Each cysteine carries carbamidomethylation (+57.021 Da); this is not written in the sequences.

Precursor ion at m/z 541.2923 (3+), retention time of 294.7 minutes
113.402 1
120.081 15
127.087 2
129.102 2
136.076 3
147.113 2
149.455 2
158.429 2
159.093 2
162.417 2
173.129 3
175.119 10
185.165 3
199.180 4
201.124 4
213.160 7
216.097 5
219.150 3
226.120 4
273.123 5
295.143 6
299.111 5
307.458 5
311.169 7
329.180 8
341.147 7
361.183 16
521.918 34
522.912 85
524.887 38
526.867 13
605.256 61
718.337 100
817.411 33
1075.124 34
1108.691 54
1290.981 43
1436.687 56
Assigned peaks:
| m/z | ion |
|---|---|
| 175.12 | y1 |
| 361.18 | y3 |
| 605.26 | y5 |
| 718.34 | y6 |
| 817.41 | y7 |
| 273.12 | y2-NH3 |
| 120.08 | F immonium |
Putative IDs:
- LGLVQFFVLDEADR	probable
PTMs: none | Theoretical neutral mass: 1620.8512 Da | Error: +2.4 ppm | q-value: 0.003 | From protein: RNA helicase (BN1205_067220, B9PMM2) | Position in protein: 389-402 | Measured neutral mass: 1620.855 Da

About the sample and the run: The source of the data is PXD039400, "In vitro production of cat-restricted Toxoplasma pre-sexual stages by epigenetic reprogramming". Species listed for the study: Homo sapiens and Toxoplasma gondii RH. Sample details: strain: RH AP2XII-1 mAID / AP2XI-2 mAID; material: infected human foreskin fibroblast cells; genotype: AP2XII-1 and AP2XI-2 conditional double knockdown (auxin-inducible degron); treatment: indole-3-acetic acid (AP2 depletion); time: 48 h; medium: DMEM with 10% fetal bovine serum. Enzyme: trypsin. These spectra were measured on Q Exactive HF.